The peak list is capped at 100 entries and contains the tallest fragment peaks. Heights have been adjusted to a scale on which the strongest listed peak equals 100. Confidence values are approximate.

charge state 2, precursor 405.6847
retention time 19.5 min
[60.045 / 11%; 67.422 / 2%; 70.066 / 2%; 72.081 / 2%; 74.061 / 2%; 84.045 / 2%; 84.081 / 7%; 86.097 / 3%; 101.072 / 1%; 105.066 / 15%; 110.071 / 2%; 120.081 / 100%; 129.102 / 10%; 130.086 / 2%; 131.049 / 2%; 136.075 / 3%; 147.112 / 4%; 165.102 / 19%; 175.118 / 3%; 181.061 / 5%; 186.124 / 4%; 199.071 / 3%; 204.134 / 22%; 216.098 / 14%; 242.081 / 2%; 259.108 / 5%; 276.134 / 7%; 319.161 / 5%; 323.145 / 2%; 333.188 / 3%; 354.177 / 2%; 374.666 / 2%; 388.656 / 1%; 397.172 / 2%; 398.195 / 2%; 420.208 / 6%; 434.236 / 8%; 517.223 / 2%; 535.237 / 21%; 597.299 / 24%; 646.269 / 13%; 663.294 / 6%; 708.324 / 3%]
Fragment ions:
147.112 y1
204.134 y2
319.161 y3
420.208 y4
535.237 y5
663.294 y6
276.134 b2
129.102 y1-H2O
130.086 y1-NH3
186.124 y2-H2O
517.223 y5-H2O
646.269 y6-NH3
323.145 y6-H2O 2+
259.108 b2-NH3
397.172 p-NH3 2+
74.061 immonium T
84.045 immonium Q-NH3
84.081 immonium K-NH3
101.072 immonium Q
120.081 immonium F
Interpretation: FQDTDGK (99%)
Mods: none; Formula: C34H51N9O14; Error: -0.9 ppm; Cleavages seen: 6 of 6; Neutral mass: 809.355 Da; Residues the ladder does not order: none

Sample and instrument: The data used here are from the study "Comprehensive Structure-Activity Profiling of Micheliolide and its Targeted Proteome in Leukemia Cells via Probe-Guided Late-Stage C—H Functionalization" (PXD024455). Biological source: Homo sapiens. Conditions of this sample: strain: M9-ENL1; material: cell lysate; extract: neutravidin pull-down with biotinylated micheliolide probe. The proteins had been digested by trypsin. MS2 spectra: HCD, acquired on Q Exactive Plus.